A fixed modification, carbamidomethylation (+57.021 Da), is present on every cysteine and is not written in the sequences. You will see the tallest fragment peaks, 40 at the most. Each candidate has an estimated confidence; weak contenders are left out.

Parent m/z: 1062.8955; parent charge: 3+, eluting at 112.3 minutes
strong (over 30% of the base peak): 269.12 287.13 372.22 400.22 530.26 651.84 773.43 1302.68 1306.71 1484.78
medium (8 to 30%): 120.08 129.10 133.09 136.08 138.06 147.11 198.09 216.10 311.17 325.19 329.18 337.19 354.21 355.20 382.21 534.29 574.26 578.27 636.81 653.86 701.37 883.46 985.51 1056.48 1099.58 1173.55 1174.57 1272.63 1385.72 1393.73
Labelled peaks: 1302.68 y13; 651.84 y13++; 372.22 a5; 269.12 b4-H2O; 400.22 b5; 530.26 y5; 287.13 b4; 382.21 b5-H2O; 883.46 y9-NH3; 198.09 b3-H2O; 120.08 imm(F); 216.10 b3; 1393.73 y29++; 574.26 internal PGFANS; 329.18 internal GSAL; 129.10 y1-H2O; 147.11 y1
Ranking: {"AGSALPGFANSPAGSTSVVLVPPAHGTLVPDGNK at M+1": "tentative"}
Neutral mass: 3185.665 Da (M+1 peak)

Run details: Sample origin: Homo sapiens. The sample: strain: SH-SY5Y; material: cells; genotype: tetracycline-inducible TrkA expression, induced; treatment: NGF, unstimulated control (SILAC mix); method: Q Exactive, triple SILAC labelling; extract: whole proteome, fractionated; silac time points: 0, 24, 48 h; fraction: F1. Digest: trypsin. These are HCD spectra.